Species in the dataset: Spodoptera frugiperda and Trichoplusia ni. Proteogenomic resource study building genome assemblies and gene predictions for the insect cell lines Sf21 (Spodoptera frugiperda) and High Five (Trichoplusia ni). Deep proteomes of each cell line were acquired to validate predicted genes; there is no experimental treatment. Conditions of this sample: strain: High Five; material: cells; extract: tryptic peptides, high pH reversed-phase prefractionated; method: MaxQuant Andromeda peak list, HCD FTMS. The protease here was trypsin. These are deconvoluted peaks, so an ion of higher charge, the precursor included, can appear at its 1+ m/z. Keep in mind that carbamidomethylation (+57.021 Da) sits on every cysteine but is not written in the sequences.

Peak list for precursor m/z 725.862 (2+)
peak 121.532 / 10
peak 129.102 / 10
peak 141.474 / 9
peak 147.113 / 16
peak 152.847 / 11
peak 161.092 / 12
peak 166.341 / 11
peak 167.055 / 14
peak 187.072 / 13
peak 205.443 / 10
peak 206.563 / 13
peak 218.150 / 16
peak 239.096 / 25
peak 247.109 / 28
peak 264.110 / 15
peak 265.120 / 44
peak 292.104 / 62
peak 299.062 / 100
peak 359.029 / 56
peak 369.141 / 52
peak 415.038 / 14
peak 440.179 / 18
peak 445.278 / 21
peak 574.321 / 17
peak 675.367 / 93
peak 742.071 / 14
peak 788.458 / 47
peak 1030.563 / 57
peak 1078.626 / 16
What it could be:
* EYQNQITELNAK (prob. 0.99)
Calculated monoisotopic mass: 1449.7100 Da
Backbone bonds with an ion: 7 of 11
Protein match: Protein lava lamp-like (LOC113508037, A0A7E5X0V2)
Measured neutral mass: 1449.709 Da
Assignments:
peak 121.532 / 10 (unassigned)
peak 129.102 / 10 (y1-H2O)
peak 141.474 / 9 (unassigned)
peak 147.113 / 16 (y1)
peak 152.847 / 11 (unassigned)
peak 161.092 / 12 (unassigned)
peak 166.341 / 11 (unassigned)
peak 167.055 / 14 (unassigned)
peak 187.072 / 13 (unassigned)
peak 205.443 / 10 (unassigned)
peak 206.563 / 13 (unassigned)
peak 218.150 / 16 (y2)
peak 239.096 / 25 (unassigned)
peak 247.109 / 28 (unassigned)
peak 264.110 / 15 (unassigned)
peak 265.120 / 44 (a2)
peak 292.104 / 62 (unassigned)
peak 299.062 / 100 (unassigned)
peak 359.029 / 56 (unassigned)
peak 369.141 / 52 (unassigned)
peak 415.038 / 14 (unassigned)
peak 440.179 / 18 (unassigned)
peak 445.278 / 21 (y4)
peak 574.321 / 17 (y5)
peak 675.367 / 93 (y6)
peak 742.071 / 14 (unassigned)
peak 788.458 / 47 (y7)
peak 1030.563 / 57 (y9)
peak 1078.626 / 16 (unassigned)